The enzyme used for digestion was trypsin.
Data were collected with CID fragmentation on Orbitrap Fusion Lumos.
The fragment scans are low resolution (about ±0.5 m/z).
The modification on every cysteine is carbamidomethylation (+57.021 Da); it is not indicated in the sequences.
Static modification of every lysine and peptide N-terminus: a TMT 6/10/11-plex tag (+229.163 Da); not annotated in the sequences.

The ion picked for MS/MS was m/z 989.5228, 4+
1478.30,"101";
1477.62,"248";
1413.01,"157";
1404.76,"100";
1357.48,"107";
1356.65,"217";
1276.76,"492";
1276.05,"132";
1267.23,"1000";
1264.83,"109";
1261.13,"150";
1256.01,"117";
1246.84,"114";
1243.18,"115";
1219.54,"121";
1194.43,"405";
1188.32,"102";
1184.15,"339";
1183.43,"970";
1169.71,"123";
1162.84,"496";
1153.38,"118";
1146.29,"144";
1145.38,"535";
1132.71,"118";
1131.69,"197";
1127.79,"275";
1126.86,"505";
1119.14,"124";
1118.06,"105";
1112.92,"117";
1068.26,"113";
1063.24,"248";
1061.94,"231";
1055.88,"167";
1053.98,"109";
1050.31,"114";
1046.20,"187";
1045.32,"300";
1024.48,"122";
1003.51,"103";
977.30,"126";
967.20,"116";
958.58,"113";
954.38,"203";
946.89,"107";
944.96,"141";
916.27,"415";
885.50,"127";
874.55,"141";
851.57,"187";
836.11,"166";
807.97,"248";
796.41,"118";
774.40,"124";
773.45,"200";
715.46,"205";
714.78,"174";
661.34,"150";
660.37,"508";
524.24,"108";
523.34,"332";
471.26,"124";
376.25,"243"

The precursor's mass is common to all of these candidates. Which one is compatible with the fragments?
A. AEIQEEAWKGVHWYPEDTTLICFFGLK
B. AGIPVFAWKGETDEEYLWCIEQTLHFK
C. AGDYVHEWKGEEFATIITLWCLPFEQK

B, namely AGIPVFAWKGETDEEYLWCIEQTLHFK. The counts of b and y ions that match are 6 for A, 24 for B and 7 for C.

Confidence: 99%
Ion assignments:
m/z 376.25: y1
m/z 471.26: b3
m/z 523.34: y2
m/z 524.24: y2 13C
m/z 660.37: y3
m/z 661.34: y3 13C
m/z 773.45: y4
m/z 774.40: y4 13C
m/z 796.41: b6-H2O or y10^2+
m/z 807.97: b11^2+
m/z 874.55: y5
m/z 885.50: b7
m/z 916.27: b13^2+
m/z 1024.48: y20^3+
m/z 1045.32: b15^2+
m/z 1063.24: y14^2+
m/z 1126.86: b16^2+
m/z 1131.69: y7
m/z 1132.71: y7 13C
m/z 1183.43: b17^2+
m/z 1267.23: b18-H2O^2+
m/z 1276.05: b18^2+
m/z 1356.65: b19^2+
m/z 1404.76: y9
m/z 1413.01: b20^2+